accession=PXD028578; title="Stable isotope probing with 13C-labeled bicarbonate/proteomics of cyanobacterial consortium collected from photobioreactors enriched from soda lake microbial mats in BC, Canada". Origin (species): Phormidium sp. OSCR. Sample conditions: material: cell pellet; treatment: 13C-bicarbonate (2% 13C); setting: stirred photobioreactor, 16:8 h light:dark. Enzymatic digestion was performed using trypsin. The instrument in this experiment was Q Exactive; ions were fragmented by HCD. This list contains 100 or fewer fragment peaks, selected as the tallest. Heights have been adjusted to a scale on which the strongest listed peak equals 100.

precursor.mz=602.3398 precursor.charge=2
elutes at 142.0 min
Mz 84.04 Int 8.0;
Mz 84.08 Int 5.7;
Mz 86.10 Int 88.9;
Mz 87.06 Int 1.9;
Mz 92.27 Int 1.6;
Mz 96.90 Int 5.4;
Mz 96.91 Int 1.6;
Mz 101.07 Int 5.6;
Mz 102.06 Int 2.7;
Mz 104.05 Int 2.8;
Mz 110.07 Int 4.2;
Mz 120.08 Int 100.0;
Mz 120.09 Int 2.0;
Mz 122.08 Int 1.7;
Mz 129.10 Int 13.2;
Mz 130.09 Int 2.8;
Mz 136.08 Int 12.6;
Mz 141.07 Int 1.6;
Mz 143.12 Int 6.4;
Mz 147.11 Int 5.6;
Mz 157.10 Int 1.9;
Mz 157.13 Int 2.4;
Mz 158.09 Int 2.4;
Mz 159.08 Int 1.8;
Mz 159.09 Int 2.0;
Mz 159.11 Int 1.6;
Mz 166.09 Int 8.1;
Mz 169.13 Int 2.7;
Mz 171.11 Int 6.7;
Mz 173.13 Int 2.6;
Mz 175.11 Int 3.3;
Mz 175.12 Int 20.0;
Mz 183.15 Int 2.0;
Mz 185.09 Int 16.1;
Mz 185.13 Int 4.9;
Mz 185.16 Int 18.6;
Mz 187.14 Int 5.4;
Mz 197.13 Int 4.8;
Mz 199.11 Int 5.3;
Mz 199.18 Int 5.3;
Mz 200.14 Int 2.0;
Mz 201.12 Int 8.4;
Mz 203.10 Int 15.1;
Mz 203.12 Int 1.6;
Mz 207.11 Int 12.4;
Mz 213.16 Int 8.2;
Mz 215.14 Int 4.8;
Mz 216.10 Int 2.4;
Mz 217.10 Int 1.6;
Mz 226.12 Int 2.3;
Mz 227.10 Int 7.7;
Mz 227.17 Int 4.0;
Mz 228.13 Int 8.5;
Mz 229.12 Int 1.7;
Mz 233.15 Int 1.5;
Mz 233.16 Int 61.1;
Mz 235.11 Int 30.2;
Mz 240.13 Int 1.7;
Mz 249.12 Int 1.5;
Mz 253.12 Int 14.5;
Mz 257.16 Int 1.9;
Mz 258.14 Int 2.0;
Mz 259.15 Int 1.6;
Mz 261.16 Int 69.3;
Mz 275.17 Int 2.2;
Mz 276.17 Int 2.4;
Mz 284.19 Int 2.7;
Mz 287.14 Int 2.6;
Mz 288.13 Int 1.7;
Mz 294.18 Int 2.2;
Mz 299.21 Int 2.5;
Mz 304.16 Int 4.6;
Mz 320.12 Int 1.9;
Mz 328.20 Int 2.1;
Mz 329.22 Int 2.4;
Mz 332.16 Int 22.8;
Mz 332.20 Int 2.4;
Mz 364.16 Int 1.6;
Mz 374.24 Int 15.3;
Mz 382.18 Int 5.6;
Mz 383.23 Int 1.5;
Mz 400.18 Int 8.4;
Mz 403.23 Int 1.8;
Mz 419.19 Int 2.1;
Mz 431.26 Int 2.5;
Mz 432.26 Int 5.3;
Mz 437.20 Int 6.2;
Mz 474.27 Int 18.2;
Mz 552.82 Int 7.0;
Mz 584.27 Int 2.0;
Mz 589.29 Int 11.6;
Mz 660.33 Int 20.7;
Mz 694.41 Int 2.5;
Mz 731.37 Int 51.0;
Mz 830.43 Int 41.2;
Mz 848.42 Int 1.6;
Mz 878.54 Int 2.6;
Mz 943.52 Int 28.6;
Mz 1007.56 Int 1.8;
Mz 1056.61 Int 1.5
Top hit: FLIVAADAVER
Match confidence: firm, 99%
Modified residues: none
Elemental formula: C55H90N14O16
Share of listed intensity explained: 64%
Order taken from the database: none
Peak labels:
| m/z | ion |
|---|---|
| 175.12 | y1 +R |
| 304.16 | y2 +E |
| 403.23 | y3 +V |
| 474.27 | y4 +A |
| 589.29 | y5 +D |
| 660.33 | y6 +A |
| 731.37 | y7 +A |
| 830.43 | y8 +V |
| 943.52 | y9 +I |
| 1056.61 | y10 +L |
| 261.16 | b2 +FL |
| 374.24 | b3 +I |
| 158.09 | y1-NH3 |
| 287.14 | y2-NH3 |
| 233.16 | a2 |
| 143.12 | int(VA-CO) |
| 171.11 | int(VA) |
| 185.16 | int(IV-CO) |
| 199.18 | int(LI-CO) |
| 201.12 | int(VE-CO) |
| 213.16 | int(IV) |
| 227.17 | int(LI) |
| 229.12 | int(VE) |
| 284.19 | int(IVA) |
| 84.04 | imm. E-H2O |
| 86.10 | imm. L/I |
| 102.06 | imm. E |
| 120.08 | imm. F |